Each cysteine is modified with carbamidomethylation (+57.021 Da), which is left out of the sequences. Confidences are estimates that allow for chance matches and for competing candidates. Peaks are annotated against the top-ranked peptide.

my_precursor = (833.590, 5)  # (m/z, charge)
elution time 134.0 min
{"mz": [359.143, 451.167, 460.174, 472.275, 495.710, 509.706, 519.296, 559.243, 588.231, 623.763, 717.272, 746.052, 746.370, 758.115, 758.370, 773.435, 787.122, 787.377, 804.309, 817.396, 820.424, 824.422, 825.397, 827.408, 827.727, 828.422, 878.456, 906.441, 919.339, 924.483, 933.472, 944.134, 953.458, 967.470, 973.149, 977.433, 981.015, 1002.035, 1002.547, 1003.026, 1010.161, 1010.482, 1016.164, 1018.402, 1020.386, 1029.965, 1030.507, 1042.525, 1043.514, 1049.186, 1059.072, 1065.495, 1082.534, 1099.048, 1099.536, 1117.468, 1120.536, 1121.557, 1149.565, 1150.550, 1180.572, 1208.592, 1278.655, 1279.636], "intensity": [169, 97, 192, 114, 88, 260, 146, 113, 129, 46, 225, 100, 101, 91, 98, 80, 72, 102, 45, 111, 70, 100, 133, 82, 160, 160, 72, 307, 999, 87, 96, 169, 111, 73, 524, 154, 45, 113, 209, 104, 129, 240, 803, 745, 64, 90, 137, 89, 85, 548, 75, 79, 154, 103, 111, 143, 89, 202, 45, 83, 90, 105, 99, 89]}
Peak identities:
359.14 → b6²⁺
451.17 → b8-H2O²⁺
460.17 → b8²⁺
509.71 → b9²⁺
559.24 → b10²⁺
588.23 → b5
623.76 → b11²⁺
717.27 → b6
787.38 → y20³⁺
804.31 → b7
827.41 → y14²⁺
906.44 → y23³⁺
919.34 → b8
944.13 → y24³⁺
973.15 → y25³⁺
1016.16 → y26³⁺
1018.40 → b9
1030.51 → y18²⁺
1049.19 → y27³⁺
1099.05 → y19²⁺
1117.47 → b10
1120.54 → y29³⁺
1149.57 → y30³⁺
1180.57 → y20²⁺
Assignment: RDDSNESDVVESLDEIYHTGTFAQIHEMQDLGDKLR picked at isotope +1
Chance of being right: 85%
Other candidates: none of these, 15%
Molecular formula: C175H272N50O66S
Theoretical neutral mass: 4161.9185 Da
Matched intensity: 58%
Bonds covered: 13 of 35
Protein match: Lon protease homolog, mitochondrial (LONP1, P36776)
Organism: Homo sapiens
Measured neutral mass: 4162.914 Da (M+1 peak)
Order not shown by the fragments: R1-N5, D14-I16, T19-F22, A23-R36

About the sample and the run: Organism: Homo sapiens. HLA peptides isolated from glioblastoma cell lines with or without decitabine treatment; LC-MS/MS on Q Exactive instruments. The sample: material: glioblastoma cell line cells. The method of fragmentation was HCD.